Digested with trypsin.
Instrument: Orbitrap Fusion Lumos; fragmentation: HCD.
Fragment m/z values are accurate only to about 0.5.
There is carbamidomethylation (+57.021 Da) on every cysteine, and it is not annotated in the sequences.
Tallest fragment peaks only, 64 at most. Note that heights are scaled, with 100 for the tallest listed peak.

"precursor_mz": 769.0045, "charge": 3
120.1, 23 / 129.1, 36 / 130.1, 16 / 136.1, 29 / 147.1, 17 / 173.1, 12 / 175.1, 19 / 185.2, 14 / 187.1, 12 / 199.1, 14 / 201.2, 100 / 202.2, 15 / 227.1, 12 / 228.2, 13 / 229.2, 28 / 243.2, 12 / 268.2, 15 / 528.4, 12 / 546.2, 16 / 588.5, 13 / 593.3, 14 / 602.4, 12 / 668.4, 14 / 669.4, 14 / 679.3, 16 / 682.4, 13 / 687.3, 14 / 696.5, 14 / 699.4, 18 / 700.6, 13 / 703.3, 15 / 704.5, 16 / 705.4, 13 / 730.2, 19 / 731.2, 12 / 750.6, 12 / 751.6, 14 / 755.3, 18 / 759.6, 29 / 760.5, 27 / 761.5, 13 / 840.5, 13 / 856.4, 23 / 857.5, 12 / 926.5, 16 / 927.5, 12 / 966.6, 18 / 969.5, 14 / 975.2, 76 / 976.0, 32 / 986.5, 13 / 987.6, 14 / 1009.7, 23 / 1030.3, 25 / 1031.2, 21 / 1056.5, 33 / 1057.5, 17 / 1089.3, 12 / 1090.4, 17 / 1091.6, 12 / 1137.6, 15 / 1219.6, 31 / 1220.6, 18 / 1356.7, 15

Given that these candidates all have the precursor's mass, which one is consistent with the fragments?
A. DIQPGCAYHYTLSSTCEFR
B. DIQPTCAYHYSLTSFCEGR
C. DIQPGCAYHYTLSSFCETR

B = DIQPTCAYHYSLTSFCEGR.

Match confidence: 99%
Peak annotations:
201.2,a2
975.2,y16++
1056.5,y9
1219.6,y10
136.1,Imm-Y
229.2,b2
120.1,Imm-F
856.4,y7
175.1,y1
755.3,y6
1220.6,y10 M+1
1057.5,y9 M+1
926.5,y15++
1356.7,y11
751.6,y12-H2O++
969.5,y8
668.4,y5
857.5,y7 M+1